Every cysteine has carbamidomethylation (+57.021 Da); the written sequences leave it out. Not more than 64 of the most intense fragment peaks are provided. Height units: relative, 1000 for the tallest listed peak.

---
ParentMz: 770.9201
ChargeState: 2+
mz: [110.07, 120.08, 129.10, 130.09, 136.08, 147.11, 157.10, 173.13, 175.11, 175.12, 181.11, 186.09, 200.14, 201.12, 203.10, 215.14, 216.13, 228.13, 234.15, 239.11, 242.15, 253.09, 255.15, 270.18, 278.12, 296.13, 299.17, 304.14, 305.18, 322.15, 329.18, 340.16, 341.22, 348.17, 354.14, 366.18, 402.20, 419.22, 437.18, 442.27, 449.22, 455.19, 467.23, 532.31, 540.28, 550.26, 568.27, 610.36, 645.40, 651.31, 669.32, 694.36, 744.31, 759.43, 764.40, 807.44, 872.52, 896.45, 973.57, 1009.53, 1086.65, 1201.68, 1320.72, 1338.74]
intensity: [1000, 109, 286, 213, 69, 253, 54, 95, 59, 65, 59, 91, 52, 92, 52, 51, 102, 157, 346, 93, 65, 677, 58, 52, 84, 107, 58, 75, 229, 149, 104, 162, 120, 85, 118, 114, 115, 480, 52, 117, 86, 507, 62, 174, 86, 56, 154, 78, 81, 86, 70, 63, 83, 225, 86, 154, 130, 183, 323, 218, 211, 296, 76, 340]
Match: TTHDITINLINASK
Match probability: 0.99
PTMs: none; Chemical formula: C66H113N19O23; Calculated monoisotopic mass: 1539.8257 Da; Intensity explained: 84%; Backbone bonds with an ion: 12 of 13; Observed mass: 1539.826 Da
What each peak is:
110.07 → imm H
129.10 → y1-H2O
130.09 → y1-NH3
147.11 → y1
175.11 → a2
186.09 → NA internal
200.14 → IN-CO internal
203.10 → b2
215.14 → IT internal
216.13 → y2-H2O
228.13 → IN internal
234.15 → y2
239.11 → TH internal
253.09 → HD internal
299.17 → INA internal
305.18 → y3
322.15 → b3-H2O
329.18 → TIN internal
340.16 → b3
341.22 → INL internal
354.14 → THD internal
366.18 → HDI internal
402.20 → y4-NH3
419.22 → y4
437.18 → b4-H2O
442.27 → ITIN internal
455.19 → b4
532.31 → y5
540.28 → a5
550.26 → b5-H2O
568.27 → b5
645.40 → y6
651.31 → b6-H2O
669.32 → b6
759.43 → y7
764.40 → b7-H2O
872.52 → y8
896.45 → b8
973.57 → y9
1009.53 → b9
1086.65 → y10
1201.68 → y11
1320.72 → y12-H2O
1338.74 → y12

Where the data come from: The study covers Spodoptera frugiperda and Trichoplusia ni. Sample conditions: strain: Sf21; material: cells; extract: tryptic peptides, high pH reversed-phase prefractionated; method: MaxQuant Andromeda peak list, HCD FTMS. Cleavage enzyme: trypsin. Fragment peaks have been charge-reduced to 1+ wherever their charge could be determined.